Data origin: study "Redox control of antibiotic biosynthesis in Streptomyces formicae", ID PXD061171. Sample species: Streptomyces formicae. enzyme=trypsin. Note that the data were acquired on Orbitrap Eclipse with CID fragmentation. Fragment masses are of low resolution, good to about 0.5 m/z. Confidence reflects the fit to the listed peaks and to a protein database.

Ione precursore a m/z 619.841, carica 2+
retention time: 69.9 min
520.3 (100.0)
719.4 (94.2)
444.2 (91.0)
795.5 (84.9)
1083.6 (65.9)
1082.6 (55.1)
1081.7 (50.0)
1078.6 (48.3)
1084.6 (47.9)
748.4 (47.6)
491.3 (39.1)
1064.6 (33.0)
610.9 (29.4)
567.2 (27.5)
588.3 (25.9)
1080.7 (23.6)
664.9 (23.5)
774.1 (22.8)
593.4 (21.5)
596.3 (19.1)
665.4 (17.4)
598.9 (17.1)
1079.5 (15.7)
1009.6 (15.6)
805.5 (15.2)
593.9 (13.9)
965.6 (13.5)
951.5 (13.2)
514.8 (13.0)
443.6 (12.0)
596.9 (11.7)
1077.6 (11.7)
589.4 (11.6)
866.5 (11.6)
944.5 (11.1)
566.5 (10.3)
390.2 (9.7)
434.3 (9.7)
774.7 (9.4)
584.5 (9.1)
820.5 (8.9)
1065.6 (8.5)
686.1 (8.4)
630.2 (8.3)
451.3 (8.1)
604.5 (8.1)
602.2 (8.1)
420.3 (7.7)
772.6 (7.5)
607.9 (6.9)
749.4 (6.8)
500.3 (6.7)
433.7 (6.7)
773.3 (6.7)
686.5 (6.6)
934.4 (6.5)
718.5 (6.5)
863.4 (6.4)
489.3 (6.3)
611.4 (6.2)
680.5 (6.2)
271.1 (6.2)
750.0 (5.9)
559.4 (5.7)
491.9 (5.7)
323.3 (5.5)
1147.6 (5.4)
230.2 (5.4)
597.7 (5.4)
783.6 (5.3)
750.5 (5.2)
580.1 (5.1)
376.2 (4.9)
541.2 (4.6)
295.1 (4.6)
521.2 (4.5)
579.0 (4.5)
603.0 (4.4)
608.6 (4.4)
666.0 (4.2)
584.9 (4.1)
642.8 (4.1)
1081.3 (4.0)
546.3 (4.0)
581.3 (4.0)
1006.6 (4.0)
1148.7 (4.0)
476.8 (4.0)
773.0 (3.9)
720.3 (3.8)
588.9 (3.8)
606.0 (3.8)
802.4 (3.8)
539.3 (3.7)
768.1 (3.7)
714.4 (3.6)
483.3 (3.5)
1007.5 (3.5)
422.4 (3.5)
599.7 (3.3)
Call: (+304.21)-ADLDTMLR
Reliability: confident
Elemental formula: C46[13C]7H92N12[15N]2O17S; Calculated mass: 1237.6661 Da; Explained intensity: 27%; Bonds covered: 7 of 7; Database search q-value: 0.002; From protein: DNA alkylation repair enzyme (KY5_7688, A0A291QMG9); Residues: 80-87; Observed mass: 1237.667 Da; Residues the ladder does not order: none
Fragment assignments:
ion	m/z
b1	376.2
b2	491.3
y4	520.3
y4 isotope	521.2
b3	604.5
precursor-H2O++	610.9
b4	719.4
b4 isotope	720.3
y6	748.4
y6 isotope	749.4
b5-H2O	802.4
b5	820.5
y7	863.4
b6	951.5
b7	1064.6
b7 isotope	1065.6